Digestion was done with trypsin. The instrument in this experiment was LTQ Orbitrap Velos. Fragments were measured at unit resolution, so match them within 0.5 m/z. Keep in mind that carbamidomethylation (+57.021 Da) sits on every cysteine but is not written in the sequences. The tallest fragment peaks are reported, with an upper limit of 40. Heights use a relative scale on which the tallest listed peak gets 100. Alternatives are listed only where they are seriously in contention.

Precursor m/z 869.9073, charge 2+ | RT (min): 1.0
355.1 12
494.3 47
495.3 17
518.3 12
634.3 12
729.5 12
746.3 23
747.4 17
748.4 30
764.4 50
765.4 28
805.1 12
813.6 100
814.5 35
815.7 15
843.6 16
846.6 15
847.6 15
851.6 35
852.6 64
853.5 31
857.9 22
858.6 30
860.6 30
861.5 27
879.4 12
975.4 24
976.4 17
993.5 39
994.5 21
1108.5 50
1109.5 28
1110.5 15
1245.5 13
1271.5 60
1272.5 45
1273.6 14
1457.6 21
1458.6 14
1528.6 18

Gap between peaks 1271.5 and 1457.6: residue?
A gap of 186.1 fits tryptophan (W), residue mass 186.1.

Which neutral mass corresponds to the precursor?
It comes to 1737.800 Da, via (m/z − 1.00728) × 2.

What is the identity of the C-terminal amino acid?
Arginine (R).

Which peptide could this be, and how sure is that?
{"IPAWYDNDGNVYVGR": "very strong, 99%"}

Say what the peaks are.
494.3 y4, 495.3 y4 iso1, 729.5 y12^2+, 746.3 b6, 764.4 y7, 765.4 y7 iso1, 813.6 y14^2+, 860.6 p-H2O^2+, 879.4 y8, 975.4 b8, 993.5 y9, 994.5 y9 iso1, 1108.5 y10, 1109.5 y10 iso1, 1245.5 b11, 1271.5 y11, 1272.5 y11 iso1, 1457.6 y12, 1458.6 y12 iso1, 1528.6 y13

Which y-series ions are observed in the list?
y4, y7, y8, y9, y10, y11, y12, y13 and y14.